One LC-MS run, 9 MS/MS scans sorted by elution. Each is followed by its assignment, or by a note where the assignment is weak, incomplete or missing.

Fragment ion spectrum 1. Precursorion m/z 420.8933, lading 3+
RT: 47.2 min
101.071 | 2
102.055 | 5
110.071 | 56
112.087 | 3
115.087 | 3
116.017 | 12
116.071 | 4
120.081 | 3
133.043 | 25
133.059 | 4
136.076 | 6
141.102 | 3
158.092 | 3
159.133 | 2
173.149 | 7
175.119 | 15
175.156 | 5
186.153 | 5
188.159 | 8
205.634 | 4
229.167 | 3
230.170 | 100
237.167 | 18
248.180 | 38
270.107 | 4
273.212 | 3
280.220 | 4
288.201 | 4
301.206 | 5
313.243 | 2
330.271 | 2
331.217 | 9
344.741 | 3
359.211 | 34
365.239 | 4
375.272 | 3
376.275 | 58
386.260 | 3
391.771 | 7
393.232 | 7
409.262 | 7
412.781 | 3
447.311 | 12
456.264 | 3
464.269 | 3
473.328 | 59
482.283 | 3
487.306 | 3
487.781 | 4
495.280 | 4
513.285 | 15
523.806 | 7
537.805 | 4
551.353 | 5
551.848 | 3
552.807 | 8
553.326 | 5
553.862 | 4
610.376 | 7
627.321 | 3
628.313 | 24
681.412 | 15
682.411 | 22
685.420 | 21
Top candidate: (tmt)-EPGDC(cam)PK(tmt) (high)
Mods: a TMT 6/10/11-plex tag on the N-terminus, carbamidomethylation on C5 and a TMT 6/10/11-plex tag on K7
Intensity explained: 49%
Protein match: Fc gamma binding protein (FCGBP, A0A3Q2I7S8)
Position in protein: 747-753
Explained peaks:
376.275 → y1
473.328 → y2
237.167 → y2++
359.211 → b1
456.264 → b2
513.285 → b3
628.313 → b4
495.280 → b3-H2O
331.217 → a1
270.107 → internal PGD
102.055 → imm(E)
133.043 → imm(C(cam))
230.170 → intact tag

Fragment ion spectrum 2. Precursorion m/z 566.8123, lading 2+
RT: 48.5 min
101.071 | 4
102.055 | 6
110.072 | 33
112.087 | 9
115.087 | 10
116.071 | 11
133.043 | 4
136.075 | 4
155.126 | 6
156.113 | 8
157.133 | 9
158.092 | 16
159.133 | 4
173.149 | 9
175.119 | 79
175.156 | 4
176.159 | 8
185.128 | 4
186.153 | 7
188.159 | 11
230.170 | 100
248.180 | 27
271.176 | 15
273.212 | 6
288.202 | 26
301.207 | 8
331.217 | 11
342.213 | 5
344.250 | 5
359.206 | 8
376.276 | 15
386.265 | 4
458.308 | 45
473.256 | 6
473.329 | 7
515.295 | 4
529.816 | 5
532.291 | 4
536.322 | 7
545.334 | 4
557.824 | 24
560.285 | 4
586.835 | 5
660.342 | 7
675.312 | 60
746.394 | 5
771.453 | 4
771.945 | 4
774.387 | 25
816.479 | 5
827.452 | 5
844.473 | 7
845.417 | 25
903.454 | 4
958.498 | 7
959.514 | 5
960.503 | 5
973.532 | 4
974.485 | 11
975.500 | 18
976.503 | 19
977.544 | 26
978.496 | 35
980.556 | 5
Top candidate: (tmt)-ENSDVAIR (high)
Mods: a TMT 6/10/11-plex tag on the N-terminus
Intensity explained: 50%
Explained peaks:
175.119 → y1
288.202 → y2
458.308 → y4
473.256 → b2
560.285 → b3
675.312 → b4
774.387 → b5
845.417 → b6
958.498 → b7
158.092 → y1-NH3
271.176 → y2-NH3
342.213 → y3-NH3
331.217 → a1
532.291 → a3
102.055 → imm(E)
112.087 → imm(R-NH3)
230.170 → intact tag

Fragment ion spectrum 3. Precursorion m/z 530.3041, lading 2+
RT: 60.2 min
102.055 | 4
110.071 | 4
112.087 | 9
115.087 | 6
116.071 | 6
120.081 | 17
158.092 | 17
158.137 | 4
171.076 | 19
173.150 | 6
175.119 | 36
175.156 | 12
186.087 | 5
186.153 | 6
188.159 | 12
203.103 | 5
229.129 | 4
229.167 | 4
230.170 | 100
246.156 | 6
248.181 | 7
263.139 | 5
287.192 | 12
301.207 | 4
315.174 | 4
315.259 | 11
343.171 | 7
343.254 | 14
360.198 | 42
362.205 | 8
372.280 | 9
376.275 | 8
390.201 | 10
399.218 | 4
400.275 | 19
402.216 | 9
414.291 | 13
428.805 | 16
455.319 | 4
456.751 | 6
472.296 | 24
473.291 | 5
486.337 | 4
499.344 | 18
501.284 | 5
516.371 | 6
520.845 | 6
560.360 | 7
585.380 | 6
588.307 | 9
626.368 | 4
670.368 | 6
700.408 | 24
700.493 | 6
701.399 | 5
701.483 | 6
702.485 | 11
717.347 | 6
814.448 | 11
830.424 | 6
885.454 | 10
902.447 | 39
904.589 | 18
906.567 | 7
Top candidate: (tmt)-LEIDNAR (high)
Mods: a TMT 6/10/11-plex tag on the N-terminus
Intensity explained: 45%
Explained peaks:
175.119 → y1
246.156 → y2
360.198 → y3
588.307 → y5
717.347 → y6
343.254 → b1
472.296 → b2
585.380 → b3
700.408 → b4
814.448 → b5
158.092 → y1-NH3
229.129 → y2-NH3
343.171 → y3-NH3
315.259 → a1
102.055 → imm(E)
112.087 → imm(R-NH3)
230.170 → intact tag

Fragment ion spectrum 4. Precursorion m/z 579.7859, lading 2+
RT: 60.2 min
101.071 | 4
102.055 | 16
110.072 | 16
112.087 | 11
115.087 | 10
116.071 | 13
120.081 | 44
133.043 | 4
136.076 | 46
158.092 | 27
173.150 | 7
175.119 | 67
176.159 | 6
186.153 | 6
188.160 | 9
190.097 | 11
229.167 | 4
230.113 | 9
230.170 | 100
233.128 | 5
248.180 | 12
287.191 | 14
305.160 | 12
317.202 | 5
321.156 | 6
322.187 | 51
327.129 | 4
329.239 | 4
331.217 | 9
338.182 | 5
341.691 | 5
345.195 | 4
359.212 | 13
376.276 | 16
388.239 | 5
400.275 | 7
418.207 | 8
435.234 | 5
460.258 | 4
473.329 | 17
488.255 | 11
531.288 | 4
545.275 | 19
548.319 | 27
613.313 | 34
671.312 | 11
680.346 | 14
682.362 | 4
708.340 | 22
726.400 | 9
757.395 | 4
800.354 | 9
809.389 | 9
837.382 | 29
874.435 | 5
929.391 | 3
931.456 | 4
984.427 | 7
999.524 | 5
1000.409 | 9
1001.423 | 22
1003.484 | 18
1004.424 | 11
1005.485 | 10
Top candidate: (tmt)-EEGYEFR (high)
Mods: a TMT 6/10/11-plex tag on the N-terminus
Intensity explained: 57%
Protein match: Submaxillary mucin-like protein (F6V6S5)
Position in protein: 429-435
Explained peaks:
175.119 → y1
322.187 → y2
671.312 → y5
800.354 → y6
359.212 → b1
488.255 → b2
545.275 → b3
708.340 → b4
837.382 → b5
158.092 → y1-NH3
305.160 → y2-NH3
331.217 → a1
460.258 → a2
680.346 → a4
809.389 → a5
102.055 → imm(E)
112.087 → imm(R-NH3)
120.081 → imm(F)
136.076 → imm(Y)
230.170 → intact tag

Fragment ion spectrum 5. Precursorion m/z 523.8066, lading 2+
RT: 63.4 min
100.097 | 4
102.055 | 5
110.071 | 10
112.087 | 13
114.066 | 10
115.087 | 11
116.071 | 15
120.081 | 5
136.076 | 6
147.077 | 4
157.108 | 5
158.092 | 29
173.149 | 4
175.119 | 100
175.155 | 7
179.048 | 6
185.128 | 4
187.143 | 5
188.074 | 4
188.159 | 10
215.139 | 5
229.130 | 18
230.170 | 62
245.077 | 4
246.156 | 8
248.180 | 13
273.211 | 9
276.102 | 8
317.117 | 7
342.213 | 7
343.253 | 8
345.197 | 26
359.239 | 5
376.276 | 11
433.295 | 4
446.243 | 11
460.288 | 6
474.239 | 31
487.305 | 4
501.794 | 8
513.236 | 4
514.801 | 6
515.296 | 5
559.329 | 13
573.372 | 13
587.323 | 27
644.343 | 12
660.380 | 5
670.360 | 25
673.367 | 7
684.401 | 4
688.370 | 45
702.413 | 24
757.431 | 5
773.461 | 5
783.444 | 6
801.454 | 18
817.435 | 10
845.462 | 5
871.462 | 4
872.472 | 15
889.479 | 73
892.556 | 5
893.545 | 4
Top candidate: (tmt)-DELTLAR (high)
Mods: a TMT 6/10/11-plex tag on the N-terminus
Intensity explained: 62%
Explained peaks:
175.119 → y1
246.156 → y2
359.239 → y3
460.288 → y4
573.372 → y5
702.413 → y6
345.197 → b1
474.239 → b2
587.323 → b3
688.370 → b4
801.454 → b5
157.108 → y1-H2O
158.092 → y1-NH3
229.130 → y2-NH3
342.213 → y3-NH3
684.401 → y6-H2O
670.360 → b4-H2O
783.444 → b5-H2O
446.243 → a2
559.329 → a3
773.461 → a5
514.801 → precursor-H2O++
515.296 → precursor-NH3++
185.128 → internal LA
187.143 → internal LT-CO
215.139 → internal LT
102.055 → imm(E)
112.087 → imm(R-NH3)
230.170 → intact tag

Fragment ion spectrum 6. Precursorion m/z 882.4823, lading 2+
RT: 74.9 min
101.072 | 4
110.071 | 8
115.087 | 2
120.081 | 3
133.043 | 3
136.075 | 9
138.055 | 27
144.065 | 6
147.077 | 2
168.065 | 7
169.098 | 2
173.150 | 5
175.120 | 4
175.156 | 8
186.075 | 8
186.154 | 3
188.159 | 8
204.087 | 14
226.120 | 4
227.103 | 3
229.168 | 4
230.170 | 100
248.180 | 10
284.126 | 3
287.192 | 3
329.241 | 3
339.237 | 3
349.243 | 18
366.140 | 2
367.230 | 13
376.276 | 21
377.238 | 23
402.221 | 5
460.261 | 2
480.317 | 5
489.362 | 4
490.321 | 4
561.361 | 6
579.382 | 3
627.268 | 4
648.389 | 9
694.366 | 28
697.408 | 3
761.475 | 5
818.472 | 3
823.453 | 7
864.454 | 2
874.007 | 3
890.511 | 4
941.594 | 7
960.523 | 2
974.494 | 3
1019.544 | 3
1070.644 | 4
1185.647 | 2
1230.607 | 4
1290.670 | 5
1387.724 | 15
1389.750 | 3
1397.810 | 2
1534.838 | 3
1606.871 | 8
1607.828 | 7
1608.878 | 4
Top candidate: (tmt)-FPPSSEELSANK(tmt) (high)
Mods: a TMT 6/10/11-plex tag on the N-terminus and a TMT 6/10/11-plex tag on K12
Intensity explained: 48%
Explained peaks:
376.276 → y1
490.321 → y2
561.361 → y3
648.389 → y4
761.475 → y5
890.511 → y6
1019.544 → y7
1290.670 → y10
1387.724 → y11
694.366 → y11++
377.238 → b1
349.243 → a1
120.081 → imm(F)
230.170 → intact tag

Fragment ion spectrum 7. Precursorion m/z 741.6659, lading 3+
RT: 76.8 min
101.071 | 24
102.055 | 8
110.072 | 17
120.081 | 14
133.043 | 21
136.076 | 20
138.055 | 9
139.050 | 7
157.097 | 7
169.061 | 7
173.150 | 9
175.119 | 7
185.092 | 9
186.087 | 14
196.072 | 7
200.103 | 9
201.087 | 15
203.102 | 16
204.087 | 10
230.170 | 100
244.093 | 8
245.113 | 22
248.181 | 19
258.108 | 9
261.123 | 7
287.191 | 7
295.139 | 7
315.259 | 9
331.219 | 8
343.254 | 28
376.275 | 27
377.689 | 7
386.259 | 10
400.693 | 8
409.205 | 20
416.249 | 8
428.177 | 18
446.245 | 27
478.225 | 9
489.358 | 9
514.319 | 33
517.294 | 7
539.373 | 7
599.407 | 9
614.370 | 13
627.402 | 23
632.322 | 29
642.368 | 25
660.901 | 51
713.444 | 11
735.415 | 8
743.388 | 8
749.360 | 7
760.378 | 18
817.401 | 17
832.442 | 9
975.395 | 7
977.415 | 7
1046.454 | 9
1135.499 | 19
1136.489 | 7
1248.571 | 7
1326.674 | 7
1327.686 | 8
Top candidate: (tmt)-WTDQGC(cam)SALPSQDEGSGQA (fairly high)
Mods: a TMT 6/10/11-plex tag on the N-terminus and carbamidomethylation on C6
Intensity explained: 33%
Protein match: Polymeric immunoglobulin receptor (PIGR, A0A9L0T780)
Position in protein: 600-618
Explained peaks:
975.395 → y10
416.249 → b1
517.294 → b2
632.322 → b3
760.378 → b4
817.401 → b5
1135.499 → b8
1248.571 → b9
200.103 → y2-H2O
201.087 → y2-NH3
258.108 → y3-NH3
1046.454 → b7-H2O
101.071 → imm(Q)
102.055 → imm(E)
133.043 → imm(C(cam))
230.170 → intact tag

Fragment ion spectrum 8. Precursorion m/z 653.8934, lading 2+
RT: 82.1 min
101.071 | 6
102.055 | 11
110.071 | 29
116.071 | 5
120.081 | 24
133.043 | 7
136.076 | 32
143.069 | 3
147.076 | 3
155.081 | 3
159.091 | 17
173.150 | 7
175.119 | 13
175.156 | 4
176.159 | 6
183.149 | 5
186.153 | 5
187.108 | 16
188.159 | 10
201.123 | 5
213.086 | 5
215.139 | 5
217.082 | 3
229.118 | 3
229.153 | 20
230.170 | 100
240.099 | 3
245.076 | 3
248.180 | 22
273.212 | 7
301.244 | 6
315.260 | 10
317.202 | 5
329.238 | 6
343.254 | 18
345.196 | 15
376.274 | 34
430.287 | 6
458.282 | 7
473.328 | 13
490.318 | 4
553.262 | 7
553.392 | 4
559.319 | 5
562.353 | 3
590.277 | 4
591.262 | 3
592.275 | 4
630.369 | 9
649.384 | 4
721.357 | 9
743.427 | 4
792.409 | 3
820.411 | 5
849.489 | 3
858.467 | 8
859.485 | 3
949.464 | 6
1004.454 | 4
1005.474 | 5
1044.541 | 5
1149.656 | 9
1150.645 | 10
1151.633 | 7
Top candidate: (tmt)-DLTVSWK(tmt) (medium)
Explained peaks:
376.274 → y1
562.353 → y2
649.384 → y3
345.196 → b1
458.282 → b2
317.202 → a1
430.287 → a2
159.091 → imm(W)
230.170 → intact tag

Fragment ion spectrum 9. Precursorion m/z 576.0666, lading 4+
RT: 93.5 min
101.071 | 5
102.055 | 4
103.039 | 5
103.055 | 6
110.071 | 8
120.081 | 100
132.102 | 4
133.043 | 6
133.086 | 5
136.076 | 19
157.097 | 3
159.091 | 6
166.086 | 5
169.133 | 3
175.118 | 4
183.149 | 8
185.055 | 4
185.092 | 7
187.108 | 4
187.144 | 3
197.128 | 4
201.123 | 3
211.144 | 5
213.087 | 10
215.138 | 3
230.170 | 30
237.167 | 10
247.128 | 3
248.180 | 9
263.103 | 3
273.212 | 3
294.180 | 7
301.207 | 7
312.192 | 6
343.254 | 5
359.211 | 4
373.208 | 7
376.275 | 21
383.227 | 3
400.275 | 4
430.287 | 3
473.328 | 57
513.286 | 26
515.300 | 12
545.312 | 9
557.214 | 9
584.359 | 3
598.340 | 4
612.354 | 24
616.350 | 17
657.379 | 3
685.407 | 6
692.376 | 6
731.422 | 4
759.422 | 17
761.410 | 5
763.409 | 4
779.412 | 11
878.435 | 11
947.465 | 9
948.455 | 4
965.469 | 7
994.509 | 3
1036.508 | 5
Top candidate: (tmt)-APDVFPLTIC(cam)GNTPDPK(tmt) with an M+1 precursor (fairly high)
Mods: a TMT 6/10/11-plex tag on the N-terminus, carbamidomethylation on C10 and a TMT 6/10/11-plex tag on K17
Intensity explained: 59%
Protein match: Immunoglobulin heavy constant mu (IGHM, H9GZQ9)
Position in protein: 135-151
Explained peaks:
376.275 → y1
473.328 → y2
237.167 → y2++
685.407 → y4
301.207 → b1
513.286 → b3
612.354 → b4
759.422 → b5
273.212 → a1
584.359 → a4
183.149 → internal PL-CO
185.092 → internal PD-CO
187.144 → internal LT-CO
197.128 → internal LT-H2O
211.144 → internal PL
213.087 → internal PD
215.138 → internal LT
294.180 → internal PLT-H2O
312.192 → internal PLT
120.081 → imm(F)
133.043 → imm(C(cam))
230.170 → intact tag

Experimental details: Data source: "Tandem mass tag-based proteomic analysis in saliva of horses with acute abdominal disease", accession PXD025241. Sample organism: Equus caballus. Recorded for this sample: material: saliva; mixed conditions: acute abdominal disease and healthy horses with pooled internal standard. Cleavage enzyme: trypsin. Instrument used: Q Exactive Plus.